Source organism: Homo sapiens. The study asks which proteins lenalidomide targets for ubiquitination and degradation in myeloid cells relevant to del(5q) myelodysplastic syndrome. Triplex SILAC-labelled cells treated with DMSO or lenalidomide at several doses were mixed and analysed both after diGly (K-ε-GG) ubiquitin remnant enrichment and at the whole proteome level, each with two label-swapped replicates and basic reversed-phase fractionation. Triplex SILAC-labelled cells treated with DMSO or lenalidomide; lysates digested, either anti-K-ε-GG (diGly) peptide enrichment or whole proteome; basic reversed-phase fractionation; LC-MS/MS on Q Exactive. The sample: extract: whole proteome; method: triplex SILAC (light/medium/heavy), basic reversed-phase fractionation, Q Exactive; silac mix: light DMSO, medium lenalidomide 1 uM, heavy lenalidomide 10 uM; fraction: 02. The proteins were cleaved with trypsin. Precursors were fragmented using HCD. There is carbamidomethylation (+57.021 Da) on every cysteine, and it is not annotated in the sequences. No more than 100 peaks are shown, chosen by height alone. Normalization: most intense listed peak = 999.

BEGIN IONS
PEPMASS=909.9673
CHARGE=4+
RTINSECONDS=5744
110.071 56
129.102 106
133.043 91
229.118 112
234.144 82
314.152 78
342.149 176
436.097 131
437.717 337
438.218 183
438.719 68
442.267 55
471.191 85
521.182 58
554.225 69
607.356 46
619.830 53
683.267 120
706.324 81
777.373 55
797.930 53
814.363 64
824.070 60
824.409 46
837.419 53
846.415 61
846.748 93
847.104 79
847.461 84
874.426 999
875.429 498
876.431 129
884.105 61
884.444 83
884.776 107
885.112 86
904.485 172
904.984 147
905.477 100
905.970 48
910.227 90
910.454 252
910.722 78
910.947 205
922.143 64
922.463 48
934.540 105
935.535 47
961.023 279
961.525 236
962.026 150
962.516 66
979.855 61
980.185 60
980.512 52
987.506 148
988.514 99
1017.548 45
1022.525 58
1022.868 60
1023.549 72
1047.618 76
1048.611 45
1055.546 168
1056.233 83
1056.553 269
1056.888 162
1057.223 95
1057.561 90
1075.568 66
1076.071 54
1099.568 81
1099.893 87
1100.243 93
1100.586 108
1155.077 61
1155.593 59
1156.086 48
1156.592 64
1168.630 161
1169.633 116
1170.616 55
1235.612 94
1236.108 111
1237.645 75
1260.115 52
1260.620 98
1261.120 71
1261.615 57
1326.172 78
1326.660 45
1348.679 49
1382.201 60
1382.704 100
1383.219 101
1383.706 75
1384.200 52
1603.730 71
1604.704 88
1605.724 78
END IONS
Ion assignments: 110.071 = H immonium, 129.102 = y1-H2O, 133.043 = C(cam) immonium, 229.118 = internal-VE, 234.144 = y2, 314.152 = a3, 342.149 = b3, 436.097 = internal-CCD, 437.717 = y9++, 438.218 = y9++ 13C, 438.719 = y9++ 13C2, 471.191 = b4, 554.225 = b5-H2O, 683.267 = b6-H2O, 706.324 = y7, 777.373 = y8, 814.363 = b7, 846.415 = b21+++, 846.748 = b21+++ 13C, 874.426 = y9, 875.429 = y9 13C, 876.431 = y9 13C2, 884.105 = b22+++, 884.444 = b22+++ 13C, 884.776 = b22+++ 13C2, 885.112 = b22+++ 13C3, 904.485 = y17++, 904.984 = y17++ 13C, 905.477 = y17++ 13C2, 961.023 = y18++, 961.525 = y18++ 13C, 962.026 = y18++ 13C2, 987.506 = y10, 988.514 = y10 13C, 1017.548 = y19++, 1022.525 = y27+++, 1022.868 = y27+++ 13C, 1055.546 = b9, 1056.233 = y28+++, 1155.077 = y21++, 1168.630 = b10, 1169.633 = b10 13C, 1237.645 = y12, 1260.115 = b21-H2O++, 1260.620 = b21-NH3++, 1261.120 = b21-NH3++ 13C, 1261.615 = b21-NH3++ 13C2, 1382.201 = b23++, 1382.704 = b23++ 13C, 1603.730 = b13
Sequence: (-17.03)-QMVETELKLICCDILDVLDKHLIPAANTGESK (prob. 0.99)
Modified residues: cyclisation to pyroglutamate on the N-terminus
Chemical formula: C157H262N40O52S3
Calculated monoisotopic mass: 3635.8249 Da
Mass error: +4.2 ppm
Backbone bonds with an ion: 17 of 31
Protein: 14-3-3 protein epsilon (YWHAE, P62258)
Organism: Homo sapiens
Neutral mass: 3635.840 Da
Order not shown by the fragments: Q1-V3, E6-L7, K8-L9, C12-D13, D16-K20, A26-E30, S31-K32